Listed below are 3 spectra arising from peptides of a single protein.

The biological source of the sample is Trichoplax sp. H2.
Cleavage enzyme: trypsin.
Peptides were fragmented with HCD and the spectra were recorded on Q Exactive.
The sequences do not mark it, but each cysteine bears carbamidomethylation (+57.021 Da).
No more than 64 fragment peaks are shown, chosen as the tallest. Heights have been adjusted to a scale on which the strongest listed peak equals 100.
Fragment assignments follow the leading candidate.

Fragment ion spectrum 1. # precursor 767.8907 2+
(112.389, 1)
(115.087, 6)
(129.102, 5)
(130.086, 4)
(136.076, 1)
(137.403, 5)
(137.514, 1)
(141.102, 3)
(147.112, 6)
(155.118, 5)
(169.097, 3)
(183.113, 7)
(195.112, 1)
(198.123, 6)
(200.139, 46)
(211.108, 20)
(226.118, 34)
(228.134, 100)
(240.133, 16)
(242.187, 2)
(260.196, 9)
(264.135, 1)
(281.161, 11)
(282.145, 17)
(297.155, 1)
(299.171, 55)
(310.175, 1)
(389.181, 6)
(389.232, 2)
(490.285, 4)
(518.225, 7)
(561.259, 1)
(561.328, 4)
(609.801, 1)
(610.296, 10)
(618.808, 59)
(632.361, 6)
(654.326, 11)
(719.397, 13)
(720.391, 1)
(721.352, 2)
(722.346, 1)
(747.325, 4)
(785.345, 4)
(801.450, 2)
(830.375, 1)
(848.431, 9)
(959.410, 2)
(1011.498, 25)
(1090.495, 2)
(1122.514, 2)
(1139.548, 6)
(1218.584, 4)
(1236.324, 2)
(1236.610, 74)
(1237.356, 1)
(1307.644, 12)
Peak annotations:
y1 +K: 147.112
y2 +L: 260.196
y4 +TE: 490.285
y5 +A: 561.328
y6 +A: 632.361
y7 +S: 719.397
y8 +E: 848.431
y9 +Y: 1011.498
y10 +Q: 1139.548
y11 +P: 1236.610
y11++: 618.808
y12 +A: 1307.644
y12++: 654.326
b2 +NL: 228.134
b3 +A: 299.171
y1-H2O: 129.102
y1-NH3: 130.086
y2-H2O: 242.187
y11-H2O++: 609.801
y11-NH3++: 610.296
b2-NH3: 211.108
b3-H2O: 281.161
b3-NH3: 282.145
a2: 200.139
int(AP-CO): 141.102
int(AP): 169.097
int(PQ-CO): 198.123
int(PQ): 226.118
int(APQ): 297.155
int(PQY): 389.181
int(PQYE): 518.225
immonium Y: 136.076
ID: NLAPQYESAATELK - 99%

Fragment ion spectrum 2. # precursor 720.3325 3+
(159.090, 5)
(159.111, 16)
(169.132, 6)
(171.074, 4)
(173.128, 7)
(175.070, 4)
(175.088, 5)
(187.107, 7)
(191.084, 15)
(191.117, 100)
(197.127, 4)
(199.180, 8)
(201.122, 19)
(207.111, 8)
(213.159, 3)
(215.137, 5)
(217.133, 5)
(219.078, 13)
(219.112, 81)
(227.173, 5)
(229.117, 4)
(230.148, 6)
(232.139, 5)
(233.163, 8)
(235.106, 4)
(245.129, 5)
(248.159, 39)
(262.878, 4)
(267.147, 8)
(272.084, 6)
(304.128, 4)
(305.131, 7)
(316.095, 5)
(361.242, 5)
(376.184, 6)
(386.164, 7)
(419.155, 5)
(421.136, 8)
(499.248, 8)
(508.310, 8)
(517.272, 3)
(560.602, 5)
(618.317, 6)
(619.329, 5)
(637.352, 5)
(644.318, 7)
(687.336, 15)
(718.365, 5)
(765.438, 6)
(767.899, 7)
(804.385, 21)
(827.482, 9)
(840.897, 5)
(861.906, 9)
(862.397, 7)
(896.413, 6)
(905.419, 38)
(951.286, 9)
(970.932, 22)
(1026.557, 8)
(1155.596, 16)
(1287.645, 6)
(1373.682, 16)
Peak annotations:
y2 +TK: 248.159
y3 +L: 361.242
y4 +F: 508.310
y5 +E: 637.352
y6 +K: 765.438
y8 +NF: 1026.557
y9 +E: 1155.596
y11 +SM: 1373.682
y11++: 687.336
y13++ +SF: 804.385
y14++ +D: 861.906
y15++ +S: 905.419
y16++ +M: 970.932
b2 +FA: 219.112
y2-H2O: 230.148
y15-H2O++: 896.413
a2: 191.117
int(MS-CO): 191.084
int(LT-H2O): 197.127
int(SF-CO): 207.111
int(LT): 215.137
int(MS): 219.078
int(SF): 235.106
int(MSDS): 421.136
ID: FAMSDSFSMENFKEFLTK - 99%

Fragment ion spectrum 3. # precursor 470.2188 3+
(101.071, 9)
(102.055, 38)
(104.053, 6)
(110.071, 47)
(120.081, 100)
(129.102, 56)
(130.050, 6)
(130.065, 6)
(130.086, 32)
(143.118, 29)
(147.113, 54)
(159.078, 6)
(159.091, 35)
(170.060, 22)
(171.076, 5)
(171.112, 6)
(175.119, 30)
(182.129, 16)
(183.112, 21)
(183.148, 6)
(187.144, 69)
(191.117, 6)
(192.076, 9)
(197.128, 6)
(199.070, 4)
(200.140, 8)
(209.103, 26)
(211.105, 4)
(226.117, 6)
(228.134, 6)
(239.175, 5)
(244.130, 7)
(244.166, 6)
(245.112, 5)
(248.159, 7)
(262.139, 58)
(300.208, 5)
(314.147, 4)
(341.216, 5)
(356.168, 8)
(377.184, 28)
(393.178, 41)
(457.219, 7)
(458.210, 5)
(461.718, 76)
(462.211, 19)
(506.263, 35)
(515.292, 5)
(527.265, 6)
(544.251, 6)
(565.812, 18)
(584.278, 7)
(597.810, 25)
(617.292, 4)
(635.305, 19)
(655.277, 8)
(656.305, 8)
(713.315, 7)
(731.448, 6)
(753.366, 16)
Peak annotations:
y1 +K: 147.113
y2 +D: 262.139
y3 +M: 393.178
y4 +L: 506.263
y5 +E: 635.305
b3 +FAH: 356.168
b4 +T: 457.219
b5 +S: 544.251
y1-H2O: 129.102
y1-NH3: 130.086
y2-H2O: 244.130
y2-NH3: 245.112
y5-H2O: 617.292
b6-H2O: 655.277
a2: 191.117
immonium E: 102.055
immonium M: 104.053
immonium H: 110.071
immonium F: 120.081
ID: FAHTSETELMDK - 99%

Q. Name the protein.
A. Protein disulfide-isomerase (TRIADDRAFT_63251, B3RSE4, Trichoplax adhaerens).

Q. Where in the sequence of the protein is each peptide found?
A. NLAPQYESAATELK (53-66), FAHTSETELMDK (157-168), FAMSDSFSMENFKEFLTK (304-321).

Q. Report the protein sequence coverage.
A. The coverage comes to 44 of 465 residues, or 9%.